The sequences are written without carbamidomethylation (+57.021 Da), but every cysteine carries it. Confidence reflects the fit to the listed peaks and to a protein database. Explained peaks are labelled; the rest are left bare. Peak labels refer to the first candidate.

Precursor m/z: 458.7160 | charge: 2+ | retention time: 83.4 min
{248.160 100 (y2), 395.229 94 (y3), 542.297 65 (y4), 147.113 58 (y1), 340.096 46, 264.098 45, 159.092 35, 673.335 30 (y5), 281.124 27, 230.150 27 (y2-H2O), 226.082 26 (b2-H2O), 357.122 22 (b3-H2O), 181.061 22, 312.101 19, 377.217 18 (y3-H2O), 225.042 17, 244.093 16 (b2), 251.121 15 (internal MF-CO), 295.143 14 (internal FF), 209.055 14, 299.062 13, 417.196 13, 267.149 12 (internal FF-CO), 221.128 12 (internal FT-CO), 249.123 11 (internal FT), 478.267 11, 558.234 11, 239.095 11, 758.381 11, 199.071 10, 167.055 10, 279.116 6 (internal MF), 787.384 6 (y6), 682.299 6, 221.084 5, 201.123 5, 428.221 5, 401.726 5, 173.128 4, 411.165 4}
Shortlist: {"ENMFFTK": 0.99}
Molecular formula: C42H61N9O12S
Measured neutral mass: 915.417 Da

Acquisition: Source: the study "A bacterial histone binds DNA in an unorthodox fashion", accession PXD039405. Conditions of this sample: organism: Bdellovibrio bacteriovorus; material: cells; extract: whole cell extract; method: Q Exactive, HCD, 120 min gradient. Digestion: trypsin. Spectra were acquired by HCD fragmentation.